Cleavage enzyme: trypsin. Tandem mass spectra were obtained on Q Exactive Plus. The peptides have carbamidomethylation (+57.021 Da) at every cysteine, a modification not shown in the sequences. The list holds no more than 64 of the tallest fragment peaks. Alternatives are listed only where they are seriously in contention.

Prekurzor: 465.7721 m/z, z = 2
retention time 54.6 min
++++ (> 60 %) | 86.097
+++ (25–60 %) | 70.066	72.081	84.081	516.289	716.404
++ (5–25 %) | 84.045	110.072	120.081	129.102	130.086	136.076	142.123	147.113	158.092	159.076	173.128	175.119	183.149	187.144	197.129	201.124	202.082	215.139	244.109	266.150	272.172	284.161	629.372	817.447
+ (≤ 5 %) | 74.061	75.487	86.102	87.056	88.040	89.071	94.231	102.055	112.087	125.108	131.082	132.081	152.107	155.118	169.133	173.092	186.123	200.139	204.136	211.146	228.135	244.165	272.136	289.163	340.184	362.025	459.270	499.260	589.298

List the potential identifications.
LTSIGGINR
Reliability: near certain

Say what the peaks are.
y1 = 175.119, y2 = 289.163, y4 = 459.270, y5 = 516.289, y6 = 629.372, y7 = 716.404, y8 = 817.447, b2 = 215.139, y1-NH3 = 158.092, y2-NH3 = 272.136, y5-NH3 = 499.260, b2-H2O = 197.129, b3-H2O = 284.161, a2 = 187.144, SI-CO internal = 173.128, IN-CO internal = 200.139, SI internal = 201.124, IN internal = 228.135, imm. T = 74.061, imm. L/I = 86.097, imm. N = 87.056, imm. R-NH3 = 112.087

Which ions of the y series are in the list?
y1, y2, y4, y5, y6, y7 and y8.